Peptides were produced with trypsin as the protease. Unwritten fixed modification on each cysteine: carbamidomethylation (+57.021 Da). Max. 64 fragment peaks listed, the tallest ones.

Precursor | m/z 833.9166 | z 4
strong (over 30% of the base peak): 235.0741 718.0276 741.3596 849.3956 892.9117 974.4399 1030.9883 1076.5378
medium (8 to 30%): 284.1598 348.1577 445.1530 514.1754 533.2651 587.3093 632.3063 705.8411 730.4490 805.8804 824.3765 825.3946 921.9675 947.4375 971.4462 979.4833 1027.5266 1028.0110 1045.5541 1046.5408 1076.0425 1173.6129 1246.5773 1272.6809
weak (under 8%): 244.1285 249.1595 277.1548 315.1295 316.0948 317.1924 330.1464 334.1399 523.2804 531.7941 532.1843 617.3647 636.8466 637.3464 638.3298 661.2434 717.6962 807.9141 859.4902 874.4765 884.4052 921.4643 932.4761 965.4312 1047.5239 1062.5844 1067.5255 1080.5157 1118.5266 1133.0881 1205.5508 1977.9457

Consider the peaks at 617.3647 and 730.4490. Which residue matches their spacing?
gap=113.0843; residue=leucine or isoleucine (L/I); residue mass=113.0841

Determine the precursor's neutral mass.
3331.637 Da, found by subtracting 1.00728 from the m/z and multiplying the difference by 4.

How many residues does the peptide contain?
The peptide is 29 residues long.

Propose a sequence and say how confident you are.
* LLDKFIEDAQVLYSSEAFPTNFRDSEAAR (prob. 0.99)

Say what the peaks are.
244.1285 [internal DK]; 249.1595 [internal LY-CO]; 277.1548 [internal LY]; 315.1295 [internal DAQ]; 317.1924 [y3]; 330.1464 [internal EAF-H2O]; 348.1577 [internal EAF]; 523.2804 [b9^2]; 533.2651 [y5]; 587.3093 [b10^2]; 617.3647 [b5]; 632.3063 [y11^2]; 636.8466 [b11^2]; 637.3464 [b11^2 isotope]; 705.8411 [y12^2]; 730.4490 [b6]; 741.3596 [y13^2]; 805.8804 [y14^2]; 825.3946 [y22^3]; 849.3956 [y15^2]; 859.4902 [b7]; 884.4052 [y16-NH3^2]; 892.9117 [y16^2]; 965.4312 [y17-H2O^2]; 974.4399 [y17^2]; 1030.9883 [y18^2]; 1045.5541 [b9]; 1080.5157 [y19^2]; 1173.6129 [b10]; 1246.5773 [y11-NH3]; 1272.6809 [b11]

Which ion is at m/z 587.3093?
It is b10^2 at m/z 587.3093: the first 10 residues (LLDKFIEDAQ), charge 2+.

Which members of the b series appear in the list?
b5, b6, b7, b9, b10 and b11.